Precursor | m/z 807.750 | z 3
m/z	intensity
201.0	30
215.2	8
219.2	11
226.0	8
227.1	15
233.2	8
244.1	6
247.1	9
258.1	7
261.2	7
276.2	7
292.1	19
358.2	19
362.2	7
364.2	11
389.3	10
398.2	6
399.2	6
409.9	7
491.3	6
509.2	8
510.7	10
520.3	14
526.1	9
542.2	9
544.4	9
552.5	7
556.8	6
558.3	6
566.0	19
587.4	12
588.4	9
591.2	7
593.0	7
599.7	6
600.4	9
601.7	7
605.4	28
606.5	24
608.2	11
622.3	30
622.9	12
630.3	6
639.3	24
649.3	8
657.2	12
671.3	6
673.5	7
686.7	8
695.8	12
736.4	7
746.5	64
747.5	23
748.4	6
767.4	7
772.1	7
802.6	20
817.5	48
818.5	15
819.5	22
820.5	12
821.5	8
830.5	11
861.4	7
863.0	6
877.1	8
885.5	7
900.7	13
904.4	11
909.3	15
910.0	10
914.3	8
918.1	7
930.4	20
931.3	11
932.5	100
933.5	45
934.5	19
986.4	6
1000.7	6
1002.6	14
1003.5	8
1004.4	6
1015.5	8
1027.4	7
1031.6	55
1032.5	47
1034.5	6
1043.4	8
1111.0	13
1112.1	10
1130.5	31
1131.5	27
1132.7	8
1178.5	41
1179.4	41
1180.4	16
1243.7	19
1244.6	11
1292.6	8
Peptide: SIYKLPQGDQLFVDAPEMIEK
Est. probability: 99%
Close rivals: -
Molecular formula: C110H173N25O34S; Calculated monoisotopic mass: 2420.2297 Da; Backbone bonds with an ion: 15 of 20; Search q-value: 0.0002
Peak annotations:
b2	201.0
y2	276.2
b3	364.2
y3	389.3
y4	520.3
b10^2+	566.0
b5-H2O	587.4
b5	605.4
b11^2+	622.3
y5	649.3
b12^2+	695.8
y6	746.5
y6 isotope	747.5
y7	817.5
y7 isotope	818.5
b7	830.5
y16^2+	909.3
y8	932.5
y8 isotope	933.5
b9	1002.6
b9 isotope	1003.5
y9	1031.6
y19^2+	1111.0
b10	1130.5
b10 isotope	1131.5
y10	1178.5
b11	1243.7
b11 isotope	1244.6

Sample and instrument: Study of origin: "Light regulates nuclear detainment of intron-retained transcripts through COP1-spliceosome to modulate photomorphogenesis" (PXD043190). The sample analysed here came from Arabidopsis thaliana. The sample: genotype: DCS6 overexpression (YFP tag); treatment: immunoprecipitation bait DCS6 (YFP tag). The peptides result from digestion with trypsin. Mass spectrometer: Orbitrap Fusion. Fragmentation method: HCD. Fragment masses are of low resolution, good to about 0.5 m/z.